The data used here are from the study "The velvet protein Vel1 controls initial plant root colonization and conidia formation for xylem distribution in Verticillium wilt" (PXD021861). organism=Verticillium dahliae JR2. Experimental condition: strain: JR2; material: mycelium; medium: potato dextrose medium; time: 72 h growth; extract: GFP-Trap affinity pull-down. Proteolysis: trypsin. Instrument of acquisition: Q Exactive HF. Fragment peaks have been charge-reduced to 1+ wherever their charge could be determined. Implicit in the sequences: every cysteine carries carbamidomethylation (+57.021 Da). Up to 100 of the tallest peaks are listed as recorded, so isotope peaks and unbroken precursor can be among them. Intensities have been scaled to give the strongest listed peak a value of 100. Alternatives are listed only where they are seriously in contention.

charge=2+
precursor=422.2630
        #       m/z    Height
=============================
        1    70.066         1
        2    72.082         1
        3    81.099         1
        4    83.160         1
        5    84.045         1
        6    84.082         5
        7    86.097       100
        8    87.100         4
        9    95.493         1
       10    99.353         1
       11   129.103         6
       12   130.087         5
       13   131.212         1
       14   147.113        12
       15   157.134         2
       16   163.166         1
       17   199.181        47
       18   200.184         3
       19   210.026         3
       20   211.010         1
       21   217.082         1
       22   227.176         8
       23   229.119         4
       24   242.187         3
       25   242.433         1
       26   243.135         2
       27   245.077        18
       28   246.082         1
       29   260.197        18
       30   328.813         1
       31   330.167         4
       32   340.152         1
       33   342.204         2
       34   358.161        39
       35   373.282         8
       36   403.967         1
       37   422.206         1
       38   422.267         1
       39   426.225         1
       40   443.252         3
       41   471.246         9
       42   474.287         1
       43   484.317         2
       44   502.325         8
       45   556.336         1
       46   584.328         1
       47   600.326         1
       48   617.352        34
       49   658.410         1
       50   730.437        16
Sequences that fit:
1. LLDQ(deam)LLK, weak, 45%
2. ILDQ(deam)LIK, weak, 45%
Mass alone cannot separate the I and L versions.
Fragment matches, taking the likeliest candidate: 86.097 [imm(L/I)], 199.181 [a(2)], 358.161 [int. LDQ(deam)], 617.352 [y(5)], 245.077 [int. DQ(deam)], 260.197 [y(2)], 730.437 [y(6)], 147.113 [y(1)], 471.246 [b(4)], 373.282 [y(3)], 227.176 [b(2)], 502.325 [y(4)], 129.103 [y(1)-H2O], 84.082 [imm(K-NH3)], 130.087 [y(1)-NH3], 87.100 [imm(L/I) isotope], 229.119 [int. LD], 200.184 [a(2) isotope], 443.252 [a(4)], 242.187 [y(2)-H2O], 243.135 [int. Q(deam)L], 484.317 [y(4)-H2O], 342.204 [b(3)], 217.082 [int. DQ(deam)-CO], 556.336 [a(5)], 584.328 [b(5)], 600.326 [y(5)-NH3], 246.082 [int. DQ(deam) isotope], 422.267 [precursor++]